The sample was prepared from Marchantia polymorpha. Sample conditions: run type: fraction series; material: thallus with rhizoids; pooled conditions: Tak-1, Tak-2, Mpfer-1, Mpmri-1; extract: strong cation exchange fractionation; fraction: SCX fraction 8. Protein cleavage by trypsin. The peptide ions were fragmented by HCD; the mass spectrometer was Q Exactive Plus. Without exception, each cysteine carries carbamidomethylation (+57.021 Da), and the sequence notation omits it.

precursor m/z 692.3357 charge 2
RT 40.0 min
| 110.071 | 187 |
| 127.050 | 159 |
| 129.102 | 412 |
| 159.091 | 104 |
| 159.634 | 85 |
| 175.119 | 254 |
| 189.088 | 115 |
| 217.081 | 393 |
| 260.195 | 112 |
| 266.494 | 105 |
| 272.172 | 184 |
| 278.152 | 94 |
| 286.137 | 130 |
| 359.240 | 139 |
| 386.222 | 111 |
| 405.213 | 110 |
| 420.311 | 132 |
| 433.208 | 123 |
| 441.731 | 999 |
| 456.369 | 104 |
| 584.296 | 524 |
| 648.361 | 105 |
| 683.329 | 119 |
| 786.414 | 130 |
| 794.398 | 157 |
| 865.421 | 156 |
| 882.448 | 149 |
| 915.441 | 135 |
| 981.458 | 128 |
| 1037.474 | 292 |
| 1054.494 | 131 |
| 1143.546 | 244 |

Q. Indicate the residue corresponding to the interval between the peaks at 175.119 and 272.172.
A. The difference is 97.053, which corresponds to proline (P), residue mass 97.053.

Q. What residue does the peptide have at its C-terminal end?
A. That is arginine (R).

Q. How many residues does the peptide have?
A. Its length is 12 residues.

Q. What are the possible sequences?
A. SEIGDAYYGRPR
Certainty: almost certain, 99%

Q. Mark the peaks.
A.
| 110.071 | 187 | none
| 127.050 | 159 | none
| 129.102 | 412 | none
| 159.091 | 104 | none
| 159.634 | 85 | none
| 175.119 | 254 | y1
| 189.088 | 115 | a2
| 217.081 | 393 | b2
| 260.195 | 112 | none
| 266.494 | 105 | none
| 272.172 | 184 | y2
| 278.152 | 94 | none
| 286.137 | 130 | int. IGD
| 359.240 | 139 | none
| 386.222 | 111 | none
| 405.213 | 110 | none
| 420.311 | 132 | none
| 433.208 | 123 | none
| 441.731 | 999 | y7++
| 456.369 | 104 | none
| 584.296 | 524 | y10++
| 648.361 | 105 | y5
| 683.329 | 119 | parent-H2O++
| 786.414 | 130 | none
| 794.398 | 157 | y6-NH3
| 865.421 | 156 | y7-NH3
| 882.448 | 149 | y7
| 915.441 | 135 | none
| 981.458 | 128 | none
| 1037.474 | 292 | y9-NH3
| 1054.494 | 131 | y9
| 1143.546 | 244 | none

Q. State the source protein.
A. adenylate kinase (Mp_1g29550, A0AAF6AVL1), residues 585 to 596; it is shared, with other genes numbering 1.

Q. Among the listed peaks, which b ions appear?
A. b2.

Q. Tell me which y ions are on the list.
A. y1, y2, y5, y7, y9 and y10.

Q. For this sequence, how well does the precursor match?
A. The computed m/z is 692.3362; the error is therefore -0.7 ppm.